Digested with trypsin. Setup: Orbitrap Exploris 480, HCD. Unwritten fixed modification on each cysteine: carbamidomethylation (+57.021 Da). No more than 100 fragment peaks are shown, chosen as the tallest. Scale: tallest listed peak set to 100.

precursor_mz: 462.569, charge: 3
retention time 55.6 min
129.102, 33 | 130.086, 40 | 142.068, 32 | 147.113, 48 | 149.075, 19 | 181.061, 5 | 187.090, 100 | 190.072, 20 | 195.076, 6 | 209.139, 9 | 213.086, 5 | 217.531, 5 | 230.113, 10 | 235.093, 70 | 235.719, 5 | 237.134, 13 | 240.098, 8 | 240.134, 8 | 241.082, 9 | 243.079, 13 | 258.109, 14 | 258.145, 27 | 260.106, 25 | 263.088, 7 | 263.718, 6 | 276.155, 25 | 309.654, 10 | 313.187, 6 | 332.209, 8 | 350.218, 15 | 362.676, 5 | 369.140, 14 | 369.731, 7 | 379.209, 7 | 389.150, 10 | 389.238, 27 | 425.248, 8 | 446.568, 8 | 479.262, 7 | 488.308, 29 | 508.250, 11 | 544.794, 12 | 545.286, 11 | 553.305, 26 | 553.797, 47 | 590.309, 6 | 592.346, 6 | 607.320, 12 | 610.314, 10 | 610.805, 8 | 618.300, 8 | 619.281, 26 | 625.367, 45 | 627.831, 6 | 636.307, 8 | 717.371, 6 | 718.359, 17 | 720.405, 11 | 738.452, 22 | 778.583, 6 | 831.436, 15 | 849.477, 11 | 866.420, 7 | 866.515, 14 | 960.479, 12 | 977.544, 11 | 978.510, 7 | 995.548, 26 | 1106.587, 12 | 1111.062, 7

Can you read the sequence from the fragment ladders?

The precursor ion at m/z 462.569 carries charge 3+, so its neutral mass is 1384.685 Da.

y series (read from the C-terminus; start 19.018, water plus a proton):
y1 147.113: +128.095 = K
y2 276.155: +129.042 = E
y3 389.238: +113.083 = L/I
y4 488.308: +99.070 = V
y5 625.367: +137.059 = H
y6 738.452: +113.085 = L/I
y7 866.515: +128.063 = Q
y8 995.548: +129.033 = E
Difference between MH+ and the last y ion: 390.14 = a gap, left open

Sequence with mass gaps: [390.14]EQLHVLEK. L = Leu or Ile.

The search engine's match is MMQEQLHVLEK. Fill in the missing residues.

MMQ accounts for the 390.14 gap (calc. 390.140).
Calculated mass 1384.684 Da; observed 1384.685 Da.

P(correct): 0.99
Identified fragments: {"235.09": "a2", "147.11": "y1", "553.80": "y9-NH3²⁺", "625.37": "y5", "130.09": "y1-NH3", "129.10": "y1-H2O", "488.31": "y4", "258.15": "y2-H2O", "389.24": "y3", "995.55": "y8", "553.31": "y9-H2O²⁺", "276.16": "y2", "260.11": "int MQ", "738.45": "y6", "350.22": "int LHV", "258.11": "int QE", "866.52": "y7", "237.13": "int HV", "1106.59": "y9-NH3", "849.48": "y7-NH3", "508.25": "int EQLH", "977.54": "y8-H2O", "389.15": "int MQE", "230.11": "int QE-CO", "209.14": "int HV-CO", "240.10": "int QE-H2O", "425.25": "y7-NH3²⁺", "479.26": "int HVLE", "263.09": "b2", "379.21": "int QLH", "369.73": "y6²⁺", "627.83": "y10²⁺", "313.19": "y5²⁺"}